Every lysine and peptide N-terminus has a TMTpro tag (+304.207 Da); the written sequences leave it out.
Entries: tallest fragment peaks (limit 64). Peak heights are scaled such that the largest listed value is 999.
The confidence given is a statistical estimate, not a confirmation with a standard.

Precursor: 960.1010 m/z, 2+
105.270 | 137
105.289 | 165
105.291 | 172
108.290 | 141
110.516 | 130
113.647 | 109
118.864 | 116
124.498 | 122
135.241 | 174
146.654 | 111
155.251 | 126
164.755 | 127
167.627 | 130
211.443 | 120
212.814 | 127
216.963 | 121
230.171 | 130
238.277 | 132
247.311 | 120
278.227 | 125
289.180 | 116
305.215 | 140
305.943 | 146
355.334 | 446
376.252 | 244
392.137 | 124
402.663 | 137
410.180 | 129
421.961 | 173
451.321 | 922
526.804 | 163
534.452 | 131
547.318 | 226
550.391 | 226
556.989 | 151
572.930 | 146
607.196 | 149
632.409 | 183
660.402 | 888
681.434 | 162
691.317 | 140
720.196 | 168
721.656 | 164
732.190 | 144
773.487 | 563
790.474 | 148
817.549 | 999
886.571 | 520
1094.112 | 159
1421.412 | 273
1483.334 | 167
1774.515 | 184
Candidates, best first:
#1 AGNILLSEPGLVK: very high
Molecular formula: C75[13C]14H153N17[15N]4O24
Calculated monoisotopic mass: 1918.1748 Da
Precursor error: +6.6 ppm
Matched intensity: 44%
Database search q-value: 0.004
Taxon: Mus musculus
Neutral mass: 1918.187 Da
What each peak is:
* 451.32 = y1
* 550.39 = y2
* 817.55 = y5
* 376.25 = b1
* 547.32 = b3
* 660.40 = b4
* 773.49 = b5
* 886.57 = b6
* 632.41 = a4
* 305.22 = tag ion

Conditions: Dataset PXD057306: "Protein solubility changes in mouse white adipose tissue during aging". The specimen is from Mus musculus. For digestion, trypsin was used. For these measurements the instrument was Q Exactive HF and fragmentation was done by HCD.